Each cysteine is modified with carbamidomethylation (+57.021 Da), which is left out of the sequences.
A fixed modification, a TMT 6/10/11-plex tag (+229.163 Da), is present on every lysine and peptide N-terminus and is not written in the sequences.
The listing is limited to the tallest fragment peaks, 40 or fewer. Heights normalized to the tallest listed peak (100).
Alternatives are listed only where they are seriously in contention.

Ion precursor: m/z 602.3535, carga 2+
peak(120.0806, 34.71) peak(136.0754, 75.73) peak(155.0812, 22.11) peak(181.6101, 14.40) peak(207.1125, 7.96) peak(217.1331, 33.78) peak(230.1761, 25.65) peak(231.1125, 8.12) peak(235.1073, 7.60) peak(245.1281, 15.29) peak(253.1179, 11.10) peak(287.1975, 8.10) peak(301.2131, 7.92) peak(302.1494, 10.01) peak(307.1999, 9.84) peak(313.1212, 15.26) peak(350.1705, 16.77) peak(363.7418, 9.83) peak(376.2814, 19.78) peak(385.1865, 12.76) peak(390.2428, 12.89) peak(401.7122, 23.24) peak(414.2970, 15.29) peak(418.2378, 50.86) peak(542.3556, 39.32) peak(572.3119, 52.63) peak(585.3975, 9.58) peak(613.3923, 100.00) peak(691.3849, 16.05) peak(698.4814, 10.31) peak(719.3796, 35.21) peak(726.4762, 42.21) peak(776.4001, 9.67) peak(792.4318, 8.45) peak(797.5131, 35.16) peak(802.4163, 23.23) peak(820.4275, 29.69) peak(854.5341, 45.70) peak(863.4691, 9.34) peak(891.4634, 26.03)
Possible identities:
1. ALQAIAGPFS, confident, 99%
Precursor error: +5.2 ppm
Intensity explained: 40%
Cleavages seen: 8 of 9
Measured neutral mass: 1202.692 Da
Peptide ends: one end was not made by the enzyme
Residues whose order the peaks leave open: F9-S10
Fragment assignments: 253.1179 (y2) | 350.1705 (y3) | 301.2131 (b1) | 414.2970 (b2) | 542.3556 (b3) | 613.3923 (b4) | 726.4762 (b5) | 797.5131 (b6) | 854.5341 (b7) | 235.1073 (y2-H2O) | 585.3975 (a4) | 698.4814 (a5) | 302.1494 (int. GPF) | 120.0806 (F immonium)

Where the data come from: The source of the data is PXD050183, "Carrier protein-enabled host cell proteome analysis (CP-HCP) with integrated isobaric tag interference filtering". The analysed material came from Escherichia coli. DH5-alpha E. coli grown in LB, lysed, trypsin-digested, TMT-labelled and multiplexed with varying carrier proteome and BSA; analysed on Orbitrap Fusion by data-dependent MS2 or SPS-MS3 with real-time search. Experimental condition: strain: DH5-alpha; material: cell lysate digest; medium: LB broth. Proteins were proteolysed with trypsin. Instrument: Orbitrap Fusion (fragmentation by HCD).